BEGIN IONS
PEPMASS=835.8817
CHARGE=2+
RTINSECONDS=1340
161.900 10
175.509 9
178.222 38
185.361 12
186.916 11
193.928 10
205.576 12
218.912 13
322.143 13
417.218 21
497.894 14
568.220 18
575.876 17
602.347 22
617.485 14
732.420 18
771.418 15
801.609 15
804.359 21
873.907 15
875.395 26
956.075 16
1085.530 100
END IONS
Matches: {"GMGPDQPIASNADANGR": "fairly high, 90%"}
PTMs: none | Elemental formula: C66H107N23O26S | Monoisotopic mass: 1669.7478 Da | Intensity explained: 40% | Bond coverage: 4 of 16 | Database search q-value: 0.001 | Precursor neutral mass: 1669.749 Da
Explained peaks: [(417.22, "y4"), (568.22, "b6-H2O"), (804.36, "y8"), (875.40, "y9"), (1085.53, "y11")]

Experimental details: The digest was prepared with trypsin. These are HCD spectra acquired on Orbitrap Fusion Lumos.